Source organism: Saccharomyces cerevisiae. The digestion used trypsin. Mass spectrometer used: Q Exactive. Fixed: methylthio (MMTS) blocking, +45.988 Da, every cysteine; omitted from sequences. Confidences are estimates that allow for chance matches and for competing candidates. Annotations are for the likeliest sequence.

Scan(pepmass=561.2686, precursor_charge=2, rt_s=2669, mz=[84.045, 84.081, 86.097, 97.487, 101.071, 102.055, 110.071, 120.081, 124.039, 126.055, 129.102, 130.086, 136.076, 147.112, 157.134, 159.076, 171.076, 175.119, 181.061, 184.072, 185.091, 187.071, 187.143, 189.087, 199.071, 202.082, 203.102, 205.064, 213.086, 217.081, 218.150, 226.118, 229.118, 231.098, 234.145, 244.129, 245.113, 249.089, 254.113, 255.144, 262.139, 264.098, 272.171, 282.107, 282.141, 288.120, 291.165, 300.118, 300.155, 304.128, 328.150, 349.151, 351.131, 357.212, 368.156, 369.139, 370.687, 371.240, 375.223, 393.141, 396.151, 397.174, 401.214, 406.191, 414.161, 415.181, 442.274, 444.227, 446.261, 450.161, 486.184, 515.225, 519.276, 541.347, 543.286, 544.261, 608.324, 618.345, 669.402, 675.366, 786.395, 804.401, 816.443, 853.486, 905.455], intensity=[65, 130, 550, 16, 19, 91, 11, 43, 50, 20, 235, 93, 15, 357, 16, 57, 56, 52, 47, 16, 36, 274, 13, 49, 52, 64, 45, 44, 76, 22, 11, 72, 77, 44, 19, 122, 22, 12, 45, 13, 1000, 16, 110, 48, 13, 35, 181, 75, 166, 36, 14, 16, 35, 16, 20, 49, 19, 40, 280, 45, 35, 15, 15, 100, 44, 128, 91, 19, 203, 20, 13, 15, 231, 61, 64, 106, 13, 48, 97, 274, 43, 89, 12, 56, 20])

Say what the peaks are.
147.112 y1 +K
234.145 y2 +S
291.165 y3 +G
406.191 y4 +D
519.276 y5 +L
618.345 y6 +V
675.366 y7 +G
804.401 y8 +E
905.455 y9 +T
217.081 b2 +ES
129.102 y1-H2O
130.086 y1-NH3
786.395 y8-H2O
444.227 y9-H2O²⁺
199.071 b2-H2O
300.118 b3-H2O
486.184 b5-H2O
102.055 a1
189.087 a2
288.120 internal-TEG
84.045 imm E-H2O
84.081 imm K-NH3
86.097 imm L/I

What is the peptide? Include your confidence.
1) ESTEGVLDGSK, probability 99%

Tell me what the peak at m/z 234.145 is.
Assignment for m/z 234.145: y2, i.e. the last 2 residues (SK), charge 1+.

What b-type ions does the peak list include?
b2.